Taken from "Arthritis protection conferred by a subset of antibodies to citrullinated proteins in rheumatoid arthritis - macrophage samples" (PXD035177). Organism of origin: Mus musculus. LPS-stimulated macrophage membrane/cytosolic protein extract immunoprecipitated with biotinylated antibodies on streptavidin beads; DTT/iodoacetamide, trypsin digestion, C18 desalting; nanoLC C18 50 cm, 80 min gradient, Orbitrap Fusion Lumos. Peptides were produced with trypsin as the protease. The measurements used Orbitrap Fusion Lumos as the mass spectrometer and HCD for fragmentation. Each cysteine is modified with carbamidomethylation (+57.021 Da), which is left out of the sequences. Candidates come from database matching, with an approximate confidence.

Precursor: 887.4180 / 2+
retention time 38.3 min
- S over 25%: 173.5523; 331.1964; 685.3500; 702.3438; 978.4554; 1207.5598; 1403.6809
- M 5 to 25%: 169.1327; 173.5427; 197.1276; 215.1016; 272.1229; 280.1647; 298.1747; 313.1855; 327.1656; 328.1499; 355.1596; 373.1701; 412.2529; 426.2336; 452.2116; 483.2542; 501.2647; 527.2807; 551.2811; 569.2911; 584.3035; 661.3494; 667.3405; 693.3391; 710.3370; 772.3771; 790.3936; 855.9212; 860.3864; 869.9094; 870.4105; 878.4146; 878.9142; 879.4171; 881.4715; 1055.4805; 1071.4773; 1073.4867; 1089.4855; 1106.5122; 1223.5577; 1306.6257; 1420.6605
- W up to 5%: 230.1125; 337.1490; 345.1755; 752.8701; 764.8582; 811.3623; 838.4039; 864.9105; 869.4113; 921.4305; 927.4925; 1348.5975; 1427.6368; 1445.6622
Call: VDGT[Dehydrated]P[Oxidation]VTQGMETTQPSK
Confidence: 90%
Modified residues: dehydration on T4 and oxidation on P5
Elemental formula: C73H120N20O29S
Calculated monoisotopic mass: 1772.8251 Da
Peak assignments: y3 (331.1964); y6 (661.3494); y7 (790.3936); y8 (921.4305); y9 (978.4554); y10 (1106.5122); y11 (1207.5598); y12 (1306.6257); y13^2+ (710.3370); b2 (215.1016); b3 (272.1229); b4 (355.1596); y3-H2O (313.1855); y7-H2O (772.3771); y8-H2O^2+ (452.2116); y10-NH3 (1089.4855); b4-H2O (337.1490); a4 (327.1656); prec-H2O^2+ (878.4146); prec-H2O^2+ isotope (878.9142); prec-H2O^2+ 2nd isotope (879.4171)